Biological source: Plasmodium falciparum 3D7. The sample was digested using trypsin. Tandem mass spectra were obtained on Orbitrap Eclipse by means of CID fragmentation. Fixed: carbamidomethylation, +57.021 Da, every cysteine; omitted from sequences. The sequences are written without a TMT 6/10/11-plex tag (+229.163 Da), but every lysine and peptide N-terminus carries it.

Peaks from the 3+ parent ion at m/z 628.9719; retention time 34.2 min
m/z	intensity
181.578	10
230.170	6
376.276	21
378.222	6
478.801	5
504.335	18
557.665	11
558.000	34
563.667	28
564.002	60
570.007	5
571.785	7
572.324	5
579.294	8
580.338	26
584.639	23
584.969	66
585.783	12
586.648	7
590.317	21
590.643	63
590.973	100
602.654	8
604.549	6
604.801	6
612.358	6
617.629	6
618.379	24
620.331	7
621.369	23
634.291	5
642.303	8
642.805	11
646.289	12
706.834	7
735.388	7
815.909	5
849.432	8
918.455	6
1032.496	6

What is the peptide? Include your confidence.
- DNIYNS[Phospho]NHNQK (prob. 0.99)

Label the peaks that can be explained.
{"230.170": "intact tag", "376.276": "y1", "378.222": "y4^2", "504.335": "y2", "572.324": "b3", "618.379": "y3", "642.303": "b9-H3PO4^2", "642.805": "b9-H3PO4^2 iso1", "735.388": "b4", "849.432": "b5", "918.455": "b6-H3PO4", "1032.496": "b7-H3PO4"}